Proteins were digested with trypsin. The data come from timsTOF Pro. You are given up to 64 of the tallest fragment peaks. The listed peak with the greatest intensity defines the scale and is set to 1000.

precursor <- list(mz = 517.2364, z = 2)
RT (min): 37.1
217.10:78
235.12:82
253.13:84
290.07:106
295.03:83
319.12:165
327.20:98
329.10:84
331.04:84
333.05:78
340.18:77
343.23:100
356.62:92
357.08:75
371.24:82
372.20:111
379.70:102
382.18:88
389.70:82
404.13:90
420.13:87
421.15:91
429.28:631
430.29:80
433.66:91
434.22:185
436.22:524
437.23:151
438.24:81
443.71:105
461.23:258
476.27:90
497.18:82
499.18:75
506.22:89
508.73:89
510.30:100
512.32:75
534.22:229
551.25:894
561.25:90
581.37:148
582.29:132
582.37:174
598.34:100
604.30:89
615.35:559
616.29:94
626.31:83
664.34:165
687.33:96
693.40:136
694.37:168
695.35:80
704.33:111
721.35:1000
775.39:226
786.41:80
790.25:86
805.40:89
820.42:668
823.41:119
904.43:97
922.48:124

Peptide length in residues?
Residue count: 8.

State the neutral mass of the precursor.
1032.458 Da, which is the difference m/z − 1.00728 multiplied by 2.

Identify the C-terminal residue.
The residue is lysine (K).

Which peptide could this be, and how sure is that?
EEC[Carbamidomethyl]WGKPK
Conf.: 0.98

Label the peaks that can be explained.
[(429.28, "y(4)"), (443.71, "y(7)-H2O 2+"), (508.73, "precursor-NH3 2+"), (598.34, "y(5)-NH3"), (615.35, "y(5)"), (775.39, "y(6)"), (904.43, "y(7)")]

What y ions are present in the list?
y4, y5, y6 and y7.